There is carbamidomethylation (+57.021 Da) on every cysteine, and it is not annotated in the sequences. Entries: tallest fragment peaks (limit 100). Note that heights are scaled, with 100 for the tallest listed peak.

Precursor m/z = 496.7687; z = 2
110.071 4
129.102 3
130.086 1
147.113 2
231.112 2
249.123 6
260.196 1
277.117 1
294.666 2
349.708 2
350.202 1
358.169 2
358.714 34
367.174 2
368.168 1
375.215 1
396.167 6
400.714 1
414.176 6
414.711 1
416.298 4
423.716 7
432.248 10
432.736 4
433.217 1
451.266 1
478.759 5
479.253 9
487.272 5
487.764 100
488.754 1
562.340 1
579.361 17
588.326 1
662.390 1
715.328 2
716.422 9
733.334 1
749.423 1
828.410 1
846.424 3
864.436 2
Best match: EFHYRIK - very high
Modifications: none
Theoretical neutral mass: 991.5240 Da
Explained intensity: 84%
Observed mass: 991.523 Da
Order taken from the database: none
Peak assignments:
* 110.07 = imm. H
* 129.10 = y1-H2O
* 130.09 = y1-NH3
* 147.11 = y1
* 249.12 = a2
* 260.20 = y2
* 277.12 = b2
* 350.20 = y5-NH3++
* 358.17 = b5-H2O++
* 358.71 = y5++
* 367.17 = b5++
* 396.17 = b3-H2O
* 414.18 = b3
* 414.71 = b6-H2O++
* 416.30 = y3
* 423.72 = b6++
* 432.25 = y6++
* 487.76 = p-H2O++
* 562.34 = y4-NH3
* 579.36 = y4
* 715.33 = b5-H2O
* 716.42 = y5
* 733.33 = b5
* 828.41 = b6-H2O
* 846.42 = b6

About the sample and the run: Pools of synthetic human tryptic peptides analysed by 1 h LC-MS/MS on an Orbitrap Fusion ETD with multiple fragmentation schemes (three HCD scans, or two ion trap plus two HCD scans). The data were collected using HCD fragmentation. Sample: chemically synthesised peptides.